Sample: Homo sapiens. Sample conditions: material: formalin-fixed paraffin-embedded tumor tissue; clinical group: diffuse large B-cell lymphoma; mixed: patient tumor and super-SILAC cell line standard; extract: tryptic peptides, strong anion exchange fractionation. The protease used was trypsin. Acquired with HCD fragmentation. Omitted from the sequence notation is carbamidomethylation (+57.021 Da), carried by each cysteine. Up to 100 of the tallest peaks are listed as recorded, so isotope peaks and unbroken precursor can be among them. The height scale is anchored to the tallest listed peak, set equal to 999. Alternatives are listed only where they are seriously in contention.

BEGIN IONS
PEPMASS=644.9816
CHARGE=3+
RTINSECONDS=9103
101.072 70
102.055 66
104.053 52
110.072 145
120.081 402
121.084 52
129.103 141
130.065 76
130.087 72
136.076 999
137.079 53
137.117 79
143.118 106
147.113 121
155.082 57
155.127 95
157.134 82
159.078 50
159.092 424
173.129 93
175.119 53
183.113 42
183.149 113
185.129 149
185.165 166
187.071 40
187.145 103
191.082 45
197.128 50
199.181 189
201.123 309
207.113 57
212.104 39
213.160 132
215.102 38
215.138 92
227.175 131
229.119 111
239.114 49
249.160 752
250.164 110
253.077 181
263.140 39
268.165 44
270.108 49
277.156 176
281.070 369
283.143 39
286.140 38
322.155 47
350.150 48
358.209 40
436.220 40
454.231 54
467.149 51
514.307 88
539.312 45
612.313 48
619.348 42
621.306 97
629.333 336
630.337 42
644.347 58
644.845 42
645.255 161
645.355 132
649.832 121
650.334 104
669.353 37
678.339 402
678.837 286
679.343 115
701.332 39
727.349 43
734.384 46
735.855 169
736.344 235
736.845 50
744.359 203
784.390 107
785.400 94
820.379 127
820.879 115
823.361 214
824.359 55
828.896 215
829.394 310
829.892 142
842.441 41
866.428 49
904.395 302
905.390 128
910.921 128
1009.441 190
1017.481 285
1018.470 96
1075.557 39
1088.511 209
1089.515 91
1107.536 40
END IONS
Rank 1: IYWDGPLALCN[+0.9840]DRPNK
Reliability: 0.99
Modified residues: deamidation on N11 | Chemical formula: C86H129N23O26S | Calculated monoisotopic mass: 1931.9200 Da | Precursor error: +1.5 ppm | Species: Homo sapiens | Neutral mass: 1931.923 Da | Residues whose order the peaks leave open: I1-Y2, P6-L7, P14-N15
Fragment assignments: y_1-H2O = 129.103; y_1-NH3 = 130.087; Imm-Y = 136.076; Imm-Y isotope = 137.079; y_1 = 147.113; int. GP = 155.082; int. LA-CO = 157.134; Imm-W = 159.092; int. LA = 185.129; int. PN = 212.104; a_2 = 249.160; a_2 isotope = 250.164; int. GPL = 268.165; int. DGP = 270.108; b_2 = 277.156; int. YW-CO = 322.155; int. YW = 350.150; y_3 = 358.209; y_4 = 514.307; y_5-NH3 = 612.313; y_5 = 629.333; y_5 isotope = 630.337; y_11^2 = 649.832; y_11^2 isotope = 650.334; y_12^2 = 678.339; y_12^2 isotope = 678.837; y_12^2 2nd isotope = 679.343; y_6-NH3 = 727.349; y_13^2 = 735.855; y_6 = 744.359; y_14-NH3^2 = 820.379; y_14-NH3^2 isotope = 820.879; y_14^2 = 828.896; y_14^2 isotope = 829.394; y_14^2 2nd isotope = 829.892; y_7 = 904.395; y_8 = 1017.481; y_9 = 1088.511; y_9 isotope = 1089.515